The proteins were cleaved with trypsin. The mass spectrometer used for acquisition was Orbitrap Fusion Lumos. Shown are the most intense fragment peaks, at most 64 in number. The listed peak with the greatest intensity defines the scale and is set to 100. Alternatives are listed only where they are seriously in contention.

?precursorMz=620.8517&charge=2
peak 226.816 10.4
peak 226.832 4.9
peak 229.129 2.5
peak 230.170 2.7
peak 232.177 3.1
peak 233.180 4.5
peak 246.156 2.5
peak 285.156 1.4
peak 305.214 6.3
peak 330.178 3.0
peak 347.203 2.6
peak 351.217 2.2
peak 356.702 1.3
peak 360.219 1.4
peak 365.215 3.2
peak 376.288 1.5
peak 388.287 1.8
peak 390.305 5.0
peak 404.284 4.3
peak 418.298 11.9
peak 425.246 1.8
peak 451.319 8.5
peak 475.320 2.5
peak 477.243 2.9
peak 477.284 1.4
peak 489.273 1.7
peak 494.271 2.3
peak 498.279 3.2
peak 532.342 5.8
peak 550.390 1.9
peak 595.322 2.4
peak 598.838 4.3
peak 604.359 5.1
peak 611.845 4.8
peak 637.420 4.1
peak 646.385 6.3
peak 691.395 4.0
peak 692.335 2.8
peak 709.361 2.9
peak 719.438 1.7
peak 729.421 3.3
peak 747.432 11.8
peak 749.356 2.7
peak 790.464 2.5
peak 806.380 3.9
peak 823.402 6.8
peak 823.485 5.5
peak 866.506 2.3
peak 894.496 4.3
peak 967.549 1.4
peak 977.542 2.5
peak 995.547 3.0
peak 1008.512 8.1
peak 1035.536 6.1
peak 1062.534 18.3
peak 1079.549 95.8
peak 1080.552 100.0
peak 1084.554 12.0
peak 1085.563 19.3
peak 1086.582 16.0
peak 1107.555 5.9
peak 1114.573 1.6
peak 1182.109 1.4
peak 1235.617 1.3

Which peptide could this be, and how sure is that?
[TMTpro]-LNNTFTAR (0.99)

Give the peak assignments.
y(2)-NH3 at 229.129; y(2) at 246.156; whole tag at 305.214; y(3)-NH3 at 330.178; y(3) at 347.203; a(1) at 390.305; b(1) at 418.298; y(4)-NH3 at 477.243; y(4) at 494.271; b(2) at 532.342; y(5) at 595.322; p-H2O²⁺ at 611.845; b(3) at 646.385; y(6)-NH3 at 692.335; y(6) at 709.361; a(4) at 719.438; b(4)-H2O at 729.421; b(4) at 747.432; y(7)-NH3 at 806.380; y(7) at 823.402; a(5) at 866.506; b(5) at 894.496; a(6) at 967.549; b(6)-H2O at 977.542; b(6) at 995.547

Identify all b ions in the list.
b1, b2, b3, b4, b5 and b6.

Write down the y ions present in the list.
y2, y3, y4, y5, y6 and y7.

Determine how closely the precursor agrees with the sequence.
The calculated m/z comes out at 620.8521, for an error of -0.6 ppm.